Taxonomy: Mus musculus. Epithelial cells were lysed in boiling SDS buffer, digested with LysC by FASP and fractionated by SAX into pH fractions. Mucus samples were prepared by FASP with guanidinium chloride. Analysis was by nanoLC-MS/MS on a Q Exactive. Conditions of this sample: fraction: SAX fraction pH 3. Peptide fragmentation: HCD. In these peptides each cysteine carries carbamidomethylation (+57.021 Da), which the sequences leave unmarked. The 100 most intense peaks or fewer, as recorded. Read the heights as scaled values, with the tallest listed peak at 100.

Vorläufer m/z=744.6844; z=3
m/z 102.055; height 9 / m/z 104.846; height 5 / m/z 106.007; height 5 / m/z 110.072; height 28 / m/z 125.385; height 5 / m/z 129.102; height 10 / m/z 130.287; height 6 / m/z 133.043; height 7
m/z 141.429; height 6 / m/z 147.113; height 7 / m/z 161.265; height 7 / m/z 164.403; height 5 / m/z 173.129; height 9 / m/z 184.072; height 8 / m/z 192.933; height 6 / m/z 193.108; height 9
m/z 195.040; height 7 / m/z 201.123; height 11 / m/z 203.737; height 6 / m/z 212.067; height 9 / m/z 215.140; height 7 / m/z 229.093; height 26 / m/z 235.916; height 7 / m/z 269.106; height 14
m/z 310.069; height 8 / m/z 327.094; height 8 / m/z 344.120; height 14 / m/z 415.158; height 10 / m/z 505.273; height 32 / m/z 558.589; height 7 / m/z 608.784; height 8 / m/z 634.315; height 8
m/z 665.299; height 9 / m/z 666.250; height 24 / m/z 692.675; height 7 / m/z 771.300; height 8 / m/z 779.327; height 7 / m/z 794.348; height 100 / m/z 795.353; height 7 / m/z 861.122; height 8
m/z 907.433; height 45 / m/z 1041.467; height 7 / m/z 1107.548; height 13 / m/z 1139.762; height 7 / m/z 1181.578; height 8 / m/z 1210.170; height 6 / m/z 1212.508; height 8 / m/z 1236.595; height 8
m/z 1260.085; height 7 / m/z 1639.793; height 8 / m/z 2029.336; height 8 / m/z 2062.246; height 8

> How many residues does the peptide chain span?
The peptide has 19 residues.

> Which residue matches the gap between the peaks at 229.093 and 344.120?
The spacing of 115.027 matches aspartate (D), whose residue mass is 115.027.

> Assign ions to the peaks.
102.055 = Imm-E, 110.072 = Imm-H, 129.102 = y1-H2O, 133.043 = Imm-C(cam), 147.113 = y1, 173.129 = internal-SL-CO, 201.123 = internal-SL, 212.067 = b2-NH3, 229.093 = b2, 269.106 = internal-HM, 327.094 = b3-NH3, 344.120 = b3, 415.158 = b4, 505.273 = y4, 634.315 = y5, 665.299 = b6, 794.348 = y6, 795.353 = y6 isotope, 907.433 = y7, 1107.548 = y9, 1236.595 = y10

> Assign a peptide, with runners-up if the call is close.
NNDALHMSLESLICESRDK - 0.99

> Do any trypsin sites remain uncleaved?
1 missed: after R17.

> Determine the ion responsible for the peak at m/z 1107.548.
The ion y9 accounts for m/z 1107.548: the last 9 residues (SLICESRDK), charge 1+.

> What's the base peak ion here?
The identity of the m/z 794.348 peak is y6: the last 6 residues (CESRDK), charge 1+.

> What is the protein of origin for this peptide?
Unconventional myosin-VI (Myo6, Q64331), residues 597 to 615.